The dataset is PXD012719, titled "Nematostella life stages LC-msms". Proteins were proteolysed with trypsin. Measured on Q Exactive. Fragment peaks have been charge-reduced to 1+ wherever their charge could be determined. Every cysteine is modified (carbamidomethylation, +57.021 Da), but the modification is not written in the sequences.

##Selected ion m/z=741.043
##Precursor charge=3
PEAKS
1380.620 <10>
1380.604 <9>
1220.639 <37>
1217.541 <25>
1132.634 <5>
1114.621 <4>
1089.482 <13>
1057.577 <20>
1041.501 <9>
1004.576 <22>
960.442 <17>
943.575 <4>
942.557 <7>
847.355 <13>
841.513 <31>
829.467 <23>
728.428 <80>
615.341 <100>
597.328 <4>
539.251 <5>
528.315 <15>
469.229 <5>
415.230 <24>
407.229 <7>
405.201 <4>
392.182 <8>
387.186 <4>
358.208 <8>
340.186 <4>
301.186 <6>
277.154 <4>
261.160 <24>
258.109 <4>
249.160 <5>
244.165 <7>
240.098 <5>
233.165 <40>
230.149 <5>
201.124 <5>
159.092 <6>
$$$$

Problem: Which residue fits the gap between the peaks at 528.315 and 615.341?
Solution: The residue mass of serine (S) is 87.032, which matches the gap of 87.026.

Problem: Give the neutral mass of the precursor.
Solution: That works out to 2220.107 Da: (m/z − 1.00728) × 3.

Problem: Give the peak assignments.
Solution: [(244.165, "y2 +PK"), (301.186, "y3 +G"), (358.208, "y4 +G"), (415.230, "y5 +G"), (528.315, "y6 +L"), (615.341, "y7 +S"), (728.428, "y8 +L"), (841.513, "y9 +L"), (1004.576, "y10 +Y"), (1132.634, "y11 +Q"), (230.149, "b2 +TK"), (847.355, "b7"), (960.442, "b8 +I"), (1089.482, "b9 +E"), (1217.541, "b10 +Q"), (1380.604, "b11 +Y"), (597.328, "y7-H2O"), (1114.621, "y11-H2O"), (201.124, "LS internal"), (240.098, "EQ-H2O internal"), (249.160, "YL-CO internal"), (258.109, "EQ internal"), (277.154, "YL internal")]

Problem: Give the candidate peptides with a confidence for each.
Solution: TKLDCDNIEQYLLSLGGGPK [very high]